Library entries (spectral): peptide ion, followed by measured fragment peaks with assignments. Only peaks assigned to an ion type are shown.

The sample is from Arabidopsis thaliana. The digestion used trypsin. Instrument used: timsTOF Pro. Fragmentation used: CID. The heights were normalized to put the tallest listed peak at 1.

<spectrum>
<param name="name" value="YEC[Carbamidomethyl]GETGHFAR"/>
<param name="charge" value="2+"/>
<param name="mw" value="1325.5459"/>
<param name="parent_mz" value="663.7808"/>
<peaks>
  <pt peak_mz="265.124" abundance="0.08" annotation="a2"/>
  <pt peak_mz="293.117" abundance="0.03" annotation="b2"/>
  <pt peak_mz="393.228" abundance="0.08" annotation="y3"/>
  <pt peak_mz="509.222" abundance="0.10" annotation="y9-NH3^2+"/>
  <pt peak_mz="517.734" abundance="0.39" annotation="y9^2+"/>
  <pt peak_mz="582.256" abundance="0.11" annotation="y10^2+"/>
  <pt peak_mz="587.312" abundance="0.11" annotation="y5"/>
  <pt peak_mz="688.362" abundance="0.09" annotation="y6"/>
  <pt peak_mz="874.426" abundance="0.49" annotation="y8"/>
  <pt peak_mz="1326.570" abundance="1.00" annotation="precursor"/>
</peaks>
</spectrum>
Reliability: 99%

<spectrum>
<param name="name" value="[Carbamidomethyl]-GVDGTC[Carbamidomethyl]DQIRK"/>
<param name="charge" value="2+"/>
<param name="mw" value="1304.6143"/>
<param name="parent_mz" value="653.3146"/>
<peaks>
  <pt peak_mz="303.216" abundance="0.05" annotation="y2"/>
  <pt peak_mz="329.144" abundance="0.05" annotation="b3"/>
  <pt peak_mz="537.765" abundance="0.05" annotation="y9-H2O^2+"/>
  <pt peak_mz="544.359" abundance="0.11" annotation="y4"/>
  <pt peak_mz="546.762" abundance="0.16" annotation="y9^2+"/>
  <pt peak_mz="547.262" abundance="0.18" annotation="y9^2+ isotope"/>
  <pt peak_mz="596.293" abundance="0.06" annotation="y10^2+"/>
  <pt peak_mz="641.373" abundance="0.06" annotation="y5-H2O"/>
  <pt peak_mz="644.316" abundance="0.15" annotation="precursor-H2O^2+"/>
  <pt peak_mz="659.393" abundance="0.28" annotation="y5"/>
  <pt peak_mz="977.488" abundance="0.56" annotation="y8"/>
  <pt peak_mz="1092.522" abundance="1.00" annotation="y9"/>
</peaks>
</spectrum>
Reliability: 85%

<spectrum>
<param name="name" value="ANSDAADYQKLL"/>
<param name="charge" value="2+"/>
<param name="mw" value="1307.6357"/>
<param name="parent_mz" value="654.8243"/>
<peaks>
  <pt peak_mz="373.287" abundance="0.55" annotation="y3"/>
  <pt peak_mz="425.745" abundance="0.46" annotation="y7^2+"/>
  <pt peak_mz="510.261" abundance="0.69" annotation="y9-NH3^2+"/>
  <pt peak_mz="530.227" abundance="0.34" annotation="b6"/>
  <pt peak_mz="553.288" abundance="0.45" annotation="y10-H2O^2+"/>
  <pt peak_mz="610.810" abundance="0.49" annotation="y11-NH3^2+"/>
  <pt peak_mz="664.415" abundance="0.42" annotation="y5"/>
  <pt peak_mz="762.420" abundance="0.35" annotation="y6-NH3"/>
  <pt peak_mz="850.481" abundance="1.00" annotation="y7"/>
  <pt peak_mz="1064.480" abundance="0.42" annotation="b10"/>
</peaks>
</spectrum>
Reliability: 98%